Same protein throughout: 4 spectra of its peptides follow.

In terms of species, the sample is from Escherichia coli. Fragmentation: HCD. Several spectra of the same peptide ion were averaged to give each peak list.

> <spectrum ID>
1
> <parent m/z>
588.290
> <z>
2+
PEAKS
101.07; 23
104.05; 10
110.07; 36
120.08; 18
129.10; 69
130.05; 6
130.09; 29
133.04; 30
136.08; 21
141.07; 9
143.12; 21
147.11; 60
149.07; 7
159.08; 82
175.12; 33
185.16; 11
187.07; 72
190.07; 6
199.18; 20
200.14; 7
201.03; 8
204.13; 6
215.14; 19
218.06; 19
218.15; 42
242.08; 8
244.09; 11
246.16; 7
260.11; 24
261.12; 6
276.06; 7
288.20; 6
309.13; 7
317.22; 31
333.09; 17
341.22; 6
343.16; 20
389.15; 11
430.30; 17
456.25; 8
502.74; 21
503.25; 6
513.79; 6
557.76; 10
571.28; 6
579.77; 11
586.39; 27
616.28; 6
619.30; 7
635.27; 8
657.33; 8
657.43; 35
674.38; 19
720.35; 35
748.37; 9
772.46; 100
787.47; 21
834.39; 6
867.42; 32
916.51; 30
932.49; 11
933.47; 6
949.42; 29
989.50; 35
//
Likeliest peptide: DAGC[Carbamidomethyl]DAK[Formyl]IVAK - 99%
Annotated peaks: 129.10 is y1-18, 130.09 is y1-17, 133.04 is imm(C(cam)), 147.11 is y1, 159.08 is a2, 187.07 is b2, 190.07 is GC[Carbamidomethyl]-28 internal, 200.14 is y2-18, 218.06 is GC[Carbamidomethyl] internal, 218.15 is y2, 244.09 is b3, 276.06 is C[Carbamidomethyl]D internal, 317.22 is y3, 333.09 is GC[Carbamidomethyl]D internal, 341.22 is AK[Formyl]I internal, 343.16 is DAK[Formyl] internal, 430.30 is y4, 456.25 is DAK[Formyl]I internal, 586.39 is y5, 657.43 is y6, 772.46 is y7, 932.49 is y8, 989.50 is y9

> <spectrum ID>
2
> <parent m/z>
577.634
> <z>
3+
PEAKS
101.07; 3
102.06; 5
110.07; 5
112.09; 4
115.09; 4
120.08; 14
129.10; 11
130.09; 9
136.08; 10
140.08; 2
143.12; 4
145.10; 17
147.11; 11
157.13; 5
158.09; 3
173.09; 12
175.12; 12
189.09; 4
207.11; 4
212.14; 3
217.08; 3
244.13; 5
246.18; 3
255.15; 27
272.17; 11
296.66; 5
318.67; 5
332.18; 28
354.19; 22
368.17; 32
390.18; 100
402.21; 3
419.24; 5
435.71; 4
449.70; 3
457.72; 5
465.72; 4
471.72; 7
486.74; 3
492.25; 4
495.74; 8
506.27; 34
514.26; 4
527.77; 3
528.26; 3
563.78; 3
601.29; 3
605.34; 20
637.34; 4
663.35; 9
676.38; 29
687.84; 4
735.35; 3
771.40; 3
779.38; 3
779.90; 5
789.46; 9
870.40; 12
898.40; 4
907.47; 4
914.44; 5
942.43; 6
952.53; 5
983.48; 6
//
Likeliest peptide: TAALIGVDYLAVSFPR with a potassium ion in place of a proton (+37.956 Da) (unlocalised) - 99%
Annotated peaks: 112.09 is imm(R-17), 120.08 is imm(F), 136.08 is imm(Y), 145.10 is a2, 158.09 is y1-17, 173.09 is b2, 175.12 is y1, 244.13 is b3, 255.15 is y2-17, 272.17 is y2, 402.21 is y3-17, 419.24 is y3, 506.27 is y4, 605.34 is y5, 676.38 is y6, 687.84 is y12^2, 771.40 is y14-17^2, 779.38 is b8, 779.90 is y14^2, 789.46 is y7, 914.44 is a9, 942.43 is b9, 952.53 is y8

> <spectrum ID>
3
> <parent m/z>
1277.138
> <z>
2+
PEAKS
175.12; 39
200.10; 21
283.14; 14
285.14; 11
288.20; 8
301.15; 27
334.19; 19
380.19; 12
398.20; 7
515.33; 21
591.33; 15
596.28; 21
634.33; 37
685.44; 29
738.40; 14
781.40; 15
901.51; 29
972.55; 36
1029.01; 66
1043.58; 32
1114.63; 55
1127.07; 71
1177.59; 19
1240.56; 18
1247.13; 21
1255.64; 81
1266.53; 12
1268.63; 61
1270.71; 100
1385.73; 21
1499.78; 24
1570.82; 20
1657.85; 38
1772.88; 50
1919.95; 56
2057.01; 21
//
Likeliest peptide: [Carbamyl]-GVTPVHFDSANDGVAAASEAVNLLR - 99%
Annotated peaks: 175.12 is y1, 200.10 is b2, 283.14 is b3-18, 285.14 is HF internal, 288.20 is y2, 301.15 is b3, 334.19 is PVH internal, 380.19 is b4-18, 398.20 is b4, 515.33 is y4, 596.28 is PVHFD internal, 634.33 is b6, 685.44 is y6, 781.40 is b7, 901.51 is y8, 972.55 is y9, 1029.01 is y20^2, 1043.58 is y10, 1114.63 is y11, 1127.07 is y22^2, 1177.59 is y23^2, 1266.53 is b12-17, 1268.63 is p-17^2, 1270.71 is y13, 1385.73 is y14, 1499.78 is y15, 1570.82 is y16, 1657.85 is y17, 1772.88 is y18, 1919.95 is y19, 2057.01 is y20

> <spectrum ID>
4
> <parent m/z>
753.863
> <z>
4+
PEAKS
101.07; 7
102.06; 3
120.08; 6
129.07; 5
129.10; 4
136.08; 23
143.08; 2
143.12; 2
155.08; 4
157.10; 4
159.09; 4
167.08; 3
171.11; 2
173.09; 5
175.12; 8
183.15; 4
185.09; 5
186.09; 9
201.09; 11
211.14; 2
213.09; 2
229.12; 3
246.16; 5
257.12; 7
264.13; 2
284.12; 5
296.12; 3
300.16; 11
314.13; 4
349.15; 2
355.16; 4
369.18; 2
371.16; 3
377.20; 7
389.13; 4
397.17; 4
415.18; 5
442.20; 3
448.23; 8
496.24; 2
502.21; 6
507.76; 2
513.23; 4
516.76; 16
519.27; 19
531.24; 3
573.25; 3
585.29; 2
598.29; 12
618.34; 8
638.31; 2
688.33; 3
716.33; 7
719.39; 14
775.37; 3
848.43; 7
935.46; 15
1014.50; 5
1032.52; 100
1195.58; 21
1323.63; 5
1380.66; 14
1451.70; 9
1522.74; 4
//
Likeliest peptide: AVLDGTDAVM[Oxidation]LSAETAAGQYPSETVAAMAR - 99%
Annotated peaks: 101.07 is imm(Q), 102.06 is imm(E), 129.07 is AG internal, 136.08 is imm(Y), 143.08 is AA internal, 143.12 is a2, 155.08 is TA-18 internal, 157.10 is PS-28 internal, 167.08 is PS-18 internal, 171.11 is b2, 173.09 is TA internal, 175.12 is y1, 185.09 is PS internal, 186.09 is GQ internal, 201.09 is AE internal, 229.12 is LD internal, 246.16 is y2, 257.12 is AGQ internal, 296.12 is PSE-18 internal, 314.13 is PSE internal, 349.15 is GQY internal, 377.20 is y3, 389.13 is DGTD internal, 415.18 is PSET internal, 448.23 is y4, 507.76 is y10-18^2, 516.76 is y10^2, 519.27 is y5, 585.29 is PSETVA internal, 598.29 is y11^2, 618.34 is y6, 719.39 is y7, 848.43 is y8, 935.46 is y9, 1014.50 is y10-18, 1032.52 is y10, 1195.58 is y11, 1323.63 is y12, 1380.66 is y13, 1451.70 is y14, 1522.74 is y15

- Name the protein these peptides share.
  Pyruvate kinase II (pykA, P21599).

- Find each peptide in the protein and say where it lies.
  TAALIGVDYLAVSFPR (184-199), DAGCDAKIVAK (213-223), AVLDGTDAVMLSAETAAGQYPSETVAAMAR (307-336), GVTPVHFDSANDGVAAASEAVNLLR (422-446).

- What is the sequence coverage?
  Coverage 17% (82/480 residues).